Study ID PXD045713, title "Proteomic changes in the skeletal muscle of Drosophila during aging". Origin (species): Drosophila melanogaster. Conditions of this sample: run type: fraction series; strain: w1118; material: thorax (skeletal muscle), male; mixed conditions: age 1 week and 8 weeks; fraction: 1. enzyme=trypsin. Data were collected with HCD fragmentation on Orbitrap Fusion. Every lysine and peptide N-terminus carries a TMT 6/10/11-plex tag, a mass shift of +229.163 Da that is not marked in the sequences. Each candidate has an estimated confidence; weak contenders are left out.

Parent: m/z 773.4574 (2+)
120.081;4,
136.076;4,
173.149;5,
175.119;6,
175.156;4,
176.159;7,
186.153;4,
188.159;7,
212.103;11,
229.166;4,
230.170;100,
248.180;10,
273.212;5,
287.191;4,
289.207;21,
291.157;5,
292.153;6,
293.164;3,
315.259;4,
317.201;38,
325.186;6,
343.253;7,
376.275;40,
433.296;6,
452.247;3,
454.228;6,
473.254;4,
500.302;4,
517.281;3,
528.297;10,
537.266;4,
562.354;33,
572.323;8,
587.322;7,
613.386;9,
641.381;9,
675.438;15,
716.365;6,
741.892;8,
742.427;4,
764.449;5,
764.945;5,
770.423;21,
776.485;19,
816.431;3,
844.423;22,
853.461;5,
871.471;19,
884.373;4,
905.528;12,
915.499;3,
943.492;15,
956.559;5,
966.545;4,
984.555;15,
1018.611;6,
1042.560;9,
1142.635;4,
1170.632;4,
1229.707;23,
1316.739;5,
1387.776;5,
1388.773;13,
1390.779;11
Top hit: SPNLETLWK (prob. 0.99)
Modifications: only the fixed ones; Elemental formula: C66[13C]8H118N14[15N]2O19; Error: +2.2 ppm; Intensity explained: 66%; Bond coverage: 7 of 8; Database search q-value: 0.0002; From protein: Nucleoporin Nup188 (Nup188, A0A0B4K859); Residues: 1679-1687; Taxon: Drosophila melanogaster; Observed mass: 1544.900 Da; Order not shown by the fragments: P2-N3
What each peak is: 212.103 int. PN, 230.170 intact tag, 289.207 a(1), 317.201 b(1), 325.186 int. PNL, 376.275 y(1), 454.228 int. PNLE, 500.302 a(3), 528.297 b(3), 562.354 y(2), 613.386 a(4), 641.381 b(4), 675.438 y(3), 742.427 a(5), 764.449 precursor-H2O(2+), 764.945 precursor-NH3(2+), 770.423 b(5), 776.485 y(4), 853.461 b(6)-H2O, 871.471 b(6), 905.528 y(5), 956.559 a(7), 966.545 b(7)-H2O, 984.555 b(7), 1018.611 y(6), 1142.635 a(8), 1170.632 b(8), 1229.707 y(8)